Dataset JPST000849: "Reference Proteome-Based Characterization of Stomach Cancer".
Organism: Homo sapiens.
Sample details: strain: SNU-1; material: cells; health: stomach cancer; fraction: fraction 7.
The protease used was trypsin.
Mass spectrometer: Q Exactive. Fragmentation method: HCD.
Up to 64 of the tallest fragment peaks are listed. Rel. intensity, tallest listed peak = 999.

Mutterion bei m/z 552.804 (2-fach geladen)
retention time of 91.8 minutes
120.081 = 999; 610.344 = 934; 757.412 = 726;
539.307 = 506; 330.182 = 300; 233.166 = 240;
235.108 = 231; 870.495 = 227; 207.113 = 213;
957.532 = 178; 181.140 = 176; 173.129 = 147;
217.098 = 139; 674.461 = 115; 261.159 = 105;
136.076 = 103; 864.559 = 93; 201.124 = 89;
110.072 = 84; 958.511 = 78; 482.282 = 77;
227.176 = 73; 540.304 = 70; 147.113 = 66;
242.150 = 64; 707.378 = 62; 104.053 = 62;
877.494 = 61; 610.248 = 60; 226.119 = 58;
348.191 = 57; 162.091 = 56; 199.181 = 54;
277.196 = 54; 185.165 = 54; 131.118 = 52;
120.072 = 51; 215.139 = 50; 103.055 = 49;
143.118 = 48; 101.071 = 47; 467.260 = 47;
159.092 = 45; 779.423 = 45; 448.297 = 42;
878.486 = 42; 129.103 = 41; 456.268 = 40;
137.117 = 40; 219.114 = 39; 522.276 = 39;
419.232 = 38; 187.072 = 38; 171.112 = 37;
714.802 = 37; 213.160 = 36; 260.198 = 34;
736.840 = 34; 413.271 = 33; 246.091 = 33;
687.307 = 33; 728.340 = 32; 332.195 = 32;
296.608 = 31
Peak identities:
* 104.053 = immonium M
* 120.081 = immonium F
* 173.129 = internal SL-CO
* 181.140 = y1
* 201.124 = internal SL
* 207.113 = a2
* 217.098 = b2-H2O
* 219.114 = internal FA
* 233.166 = internal LF-CO
* 235.108 = b2
* 246.091 = internal GGM
* 261.159 = internal LF
* 277.196 = y2-NH3
* 330.182 = b3-H2O
* 332.195 = internal LFA
* 348.191 = b3
* 419.232 = internal SLFA
* 482.282 = y4
* 522.276 = y5-NH3
* 539.307 = y5
* 610.344 = y6
* 757.412 = y7
* 870.495 = y8
* 957.532 = y9
Call: FSLFAGGMLR[+6.0201]
Assignment confidence: high, 99%
Modified residues: a heavy SILAC label on R10
Explained intensity: 73%
Backbone bonds with an ion: 7 of 9
Protein: Transmembrane emp24 domain-containing protein 9 (TMED9, Q9BVK6)
Protein positions: 129-138
Taxon: Homo sapiens
Order taken from the database: G7-L9